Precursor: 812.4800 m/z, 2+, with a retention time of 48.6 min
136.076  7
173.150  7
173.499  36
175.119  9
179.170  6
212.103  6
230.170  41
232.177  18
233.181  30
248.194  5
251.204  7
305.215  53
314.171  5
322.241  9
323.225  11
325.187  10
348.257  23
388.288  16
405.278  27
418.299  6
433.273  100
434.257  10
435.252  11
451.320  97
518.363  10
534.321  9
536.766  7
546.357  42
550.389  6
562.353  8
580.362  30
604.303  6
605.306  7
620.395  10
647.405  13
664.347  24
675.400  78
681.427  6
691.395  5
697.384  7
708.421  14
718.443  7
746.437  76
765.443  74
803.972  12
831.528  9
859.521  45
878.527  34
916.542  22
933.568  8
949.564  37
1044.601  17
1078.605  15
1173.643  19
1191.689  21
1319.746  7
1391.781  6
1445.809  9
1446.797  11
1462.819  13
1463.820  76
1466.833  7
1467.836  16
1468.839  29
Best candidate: (tmtpro)-QLEALGQEK(tmtpro)
Estimated probability: 99%
Close rivals: none found
Modified residues: a TMTpro tag on the N-terminus and a TMTpro tag on K9 | Molecular formula: C59[13C]14H124N14[15N]4O22 | Mass error: -2.1 ppm | Explained intensity: 62% | Cleavages seen: 8 of 8 | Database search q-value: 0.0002 | Source protein: Keratin, type II cytoskeletal 8 (Krt8, Q10758) | Protein's organism: Rattus norvegicus | Neutral mass: 1622.945 Da
Marked peaks: 451.320 is y1 +K(tmtpro), 580.362 is y2 +E, 708.421 is y3 +Q, 765.443 is y4 +G, 878.527 is y5 +L, 949.564 is y6 +A, 1078.605 is y7 +E, 1191.689 is y8 +L, 433.273 is b1 +(tmtpro)-Q, 546.357 is b2 +L, 675.400 is b3 +E, 746.437 is b4 +A, 859.521 is b5 +L, 916.542 is b6 +G, 1044.601 is b7 +Q, 1173.643 is b8 +E, 562.353 is y2-18, 691.395 is y3-17, 405.278 is a1, 518.363 is a2, 647.405 is a3, 718.443 is a4, 831.528 is a5, 803.972 is parent-17(2+), 314.171 is LEA internal, 305.215 is tag ion

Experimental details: The sample was prepared from Rattus norvegicus. Recorded for this sample: material: whole brain. The digestion used trypsin. Setup: Orbitrap Fusion, HCD.